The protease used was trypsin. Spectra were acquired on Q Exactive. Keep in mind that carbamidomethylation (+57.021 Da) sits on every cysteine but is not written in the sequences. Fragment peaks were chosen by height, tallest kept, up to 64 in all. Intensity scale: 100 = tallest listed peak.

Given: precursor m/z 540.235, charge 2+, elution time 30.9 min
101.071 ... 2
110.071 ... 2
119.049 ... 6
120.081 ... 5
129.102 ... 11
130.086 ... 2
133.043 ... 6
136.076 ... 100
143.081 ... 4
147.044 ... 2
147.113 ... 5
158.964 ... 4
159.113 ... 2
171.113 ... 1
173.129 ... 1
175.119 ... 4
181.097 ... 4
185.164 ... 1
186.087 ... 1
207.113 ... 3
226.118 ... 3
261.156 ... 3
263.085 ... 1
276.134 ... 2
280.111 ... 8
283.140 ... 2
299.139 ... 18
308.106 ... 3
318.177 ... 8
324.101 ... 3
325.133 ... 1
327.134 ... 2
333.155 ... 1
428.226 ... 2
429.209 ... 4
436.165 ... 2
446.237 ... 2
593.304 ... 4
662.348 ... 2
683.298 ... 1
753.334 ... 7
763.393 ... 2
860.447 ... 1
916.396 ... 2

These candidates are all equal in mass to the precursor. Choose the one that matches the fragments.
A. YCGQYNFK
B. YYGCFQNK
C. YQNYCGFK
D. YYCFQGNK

D fits best.

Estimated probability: 99%
Matched peaks: imm Y at 136.076 | a2 at 299.139 | y1-H2O at 129.102 | internal CF-CO at 280.111 | y3 at 318.177 | y6 at 753.334 | imm C(cam) at 133.043 | imm F at 120.081 | y1 at 147.113 | y5 at 593.304 | y4-NH3 at 429.209 | internal CF at 308.106 | y2 at 261.156 | internal YC at 324.101 | y1-NH3 at 130.086 | y4-H2O at 428.226 | y4 at 446.237 | y7 at 916.396 | internal FQ at 276.134 | b2 at 327.134 | internal CFQ at 436.165 | imm Q at 101.071 | internal QG at 186.087 | internal FQG at 333.155